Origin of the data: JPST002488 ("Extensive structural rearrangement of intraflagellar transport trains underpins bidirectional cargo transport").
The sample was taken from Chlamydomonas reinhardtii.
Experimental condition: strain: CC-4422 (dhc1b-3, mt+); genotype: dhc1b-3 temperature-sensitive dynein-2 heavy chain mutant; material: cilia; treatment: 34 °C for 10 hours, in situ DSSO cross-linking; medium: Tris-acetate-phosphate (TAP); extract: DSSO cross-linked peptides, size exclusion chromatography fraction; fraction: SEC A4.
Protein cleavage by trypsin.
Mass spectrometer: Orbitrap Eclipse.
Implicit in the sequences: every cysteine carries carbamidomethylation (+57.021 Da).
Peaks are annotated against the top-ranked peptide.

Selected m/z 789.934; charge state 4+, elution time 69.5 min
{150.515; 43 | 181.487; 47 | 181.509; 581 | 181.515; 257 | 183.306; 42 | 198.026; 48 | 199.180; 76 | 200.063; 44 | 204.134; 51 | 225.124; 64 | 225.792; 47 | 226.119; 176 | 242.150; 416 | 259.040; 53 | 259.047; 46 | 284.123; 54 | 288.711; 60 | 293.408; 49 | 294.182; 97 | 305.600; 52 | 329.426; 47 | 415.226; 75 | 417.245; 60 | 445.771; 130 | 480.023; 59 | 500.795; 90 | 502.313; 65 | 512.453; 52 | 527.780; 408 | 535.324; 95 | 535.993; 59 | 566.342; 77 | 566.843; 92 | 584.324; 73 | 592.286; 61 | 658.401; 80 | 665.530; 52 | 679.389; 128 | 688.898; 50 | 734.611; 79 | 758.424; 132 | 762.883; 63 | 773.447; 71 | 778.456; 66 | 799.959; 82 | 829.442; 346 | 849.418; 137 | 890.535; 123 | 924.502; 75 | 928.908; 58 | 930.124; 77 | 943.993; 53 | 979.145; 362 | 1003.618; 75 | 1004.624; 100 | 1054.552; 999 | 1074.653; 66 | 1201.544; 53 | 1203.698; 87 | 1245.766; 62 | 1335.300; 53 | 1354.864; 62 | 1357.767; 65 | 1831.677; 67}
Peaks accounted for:
417.245 y3
829.442 y7
415.226 y7++
1054.552 y9
527.780 y9++
584.324 y10++
242.150 b2
535.324 b5
225.124 b2-NH3
294.182 internal PPV
Leading candidate: LQPPVPISSVLLAETASAQSLPQPDLSLER
P(correct): 60%
Neutral mass: 3155.707 Da